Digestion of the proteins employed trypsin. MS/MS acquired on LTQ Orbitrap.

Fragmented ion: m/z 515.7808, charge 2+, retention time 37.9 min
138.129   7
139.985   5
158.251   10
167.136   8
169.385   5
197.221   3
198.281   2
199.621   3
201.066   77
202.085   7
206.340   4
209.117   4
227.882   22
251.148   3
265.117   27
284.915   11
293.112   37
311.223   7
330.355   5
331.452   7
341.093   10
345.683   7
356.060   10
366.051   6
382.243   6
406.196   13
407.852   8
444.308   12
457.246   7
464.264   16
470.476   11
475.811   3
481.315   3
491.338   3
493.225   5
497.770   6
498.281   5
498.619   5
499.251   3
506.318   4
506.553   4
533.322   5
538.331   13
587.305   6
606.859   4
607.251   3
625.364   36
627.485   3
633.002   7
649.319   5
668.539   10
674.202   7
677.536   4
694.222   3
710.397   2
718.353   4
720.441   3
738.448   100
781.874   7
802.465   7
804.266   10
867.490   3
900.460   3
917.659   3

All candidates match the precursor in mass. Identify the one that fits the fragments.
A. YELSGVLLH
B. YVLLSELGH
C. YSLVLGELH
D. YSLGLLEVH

Choose A, YELSGVLLH. Matched ions (b and y): 10 for A, 1 for B, 1 for C and 1 for D.

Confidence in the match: firm
What each peak is:
738.448,y7
293.112,b2
625.364,y6
265.117,a2
538.331,y5
406.196,b3
382.243,y3
493.225,b4
649.319,b6
867.490,y8
720.441,y7-H2O
481.315,y4
251.148,y2-H2O